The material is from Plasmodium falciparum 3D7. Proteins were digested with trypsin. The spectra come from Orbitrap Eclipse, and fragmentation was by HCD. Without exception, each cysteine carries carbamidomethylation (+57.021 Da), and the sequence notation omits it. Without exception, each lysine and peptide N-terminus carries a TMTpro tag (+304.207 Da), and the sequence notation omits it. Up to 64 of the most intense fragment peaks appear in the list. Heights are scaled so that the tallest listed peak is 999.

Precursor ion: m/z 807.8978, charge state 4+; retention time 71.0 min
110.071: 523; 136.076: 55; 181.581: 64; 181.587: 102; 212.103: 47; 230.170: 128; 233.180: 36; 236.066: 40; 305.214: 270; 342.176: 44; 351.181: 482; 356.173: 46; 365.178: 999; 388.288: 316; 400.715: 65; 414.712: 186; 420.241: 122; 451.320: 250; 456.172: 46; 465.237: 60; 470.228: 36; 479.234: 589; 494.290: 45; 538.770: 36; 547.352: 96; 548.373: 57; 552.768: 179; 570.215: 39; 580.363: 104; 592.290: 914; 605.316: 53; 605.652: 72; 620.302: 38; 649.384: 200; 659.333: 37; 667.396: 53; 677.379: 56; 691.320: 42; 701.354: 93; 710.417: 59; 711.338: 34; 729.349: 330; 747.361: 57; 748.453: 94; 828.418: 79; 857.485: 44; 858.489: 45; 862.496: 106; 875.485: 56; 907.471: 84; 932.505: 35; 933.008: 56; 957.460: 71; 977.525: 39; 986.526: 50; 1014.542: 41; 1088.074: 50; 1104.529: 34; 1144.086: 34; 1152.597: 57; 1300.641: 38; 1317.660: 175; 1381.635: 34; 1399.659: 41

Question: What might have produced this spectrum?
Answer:
  DGDHVEFYNKPNEDNVS[Phospho]EK	99%

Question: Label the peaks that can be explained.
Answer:
imm. H 110.07
imm. Y 136.08
int PN 212.10
whole tag 305.21
b4-H2O++ 356.17
b4++ 365.18
b5++ 414.71
b1 420.24
y1 451.32
int PNED 456.17
b6-H2O++ 470.23
b6++ 479.23
int NK 547.35
b7++ 552.77
int PNEDN 570.22
y2 580.36
b3 592.29
b10+++ 605.32
b10+++ isotope 605.65
y3-H3PO4 649.38
y9-H3PO4++ 659.33
b9++ 691.32
a4 701.35
int YNK 710.42
b4-H2O 711.34
b4 729.35
y3 747.36
y4-H3PO4 748.45
b5 828.42
int FYNK 857.49
int FYNK isotope 858.49
y5-H3PO4 862.50
y10-H3PO4++ 875.49
b10++ 907.47
y11-H3PO4++ 932.51
y11-H3PO4++ isotope 933.01
b6 957.46
y6-H3PO4 977.53
b7 1104.53
y9-H3PO4 1317.66
b9 1381.64

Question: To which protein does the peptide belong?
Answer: Conserved oligomeric Golgi complex subunit 6, putative (PF3D7_1465100, Q8IKI7), residues 561 to 579.

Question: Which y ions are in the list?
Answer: y1, y2 and y3.

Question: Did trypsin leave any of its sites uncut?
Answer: It has none.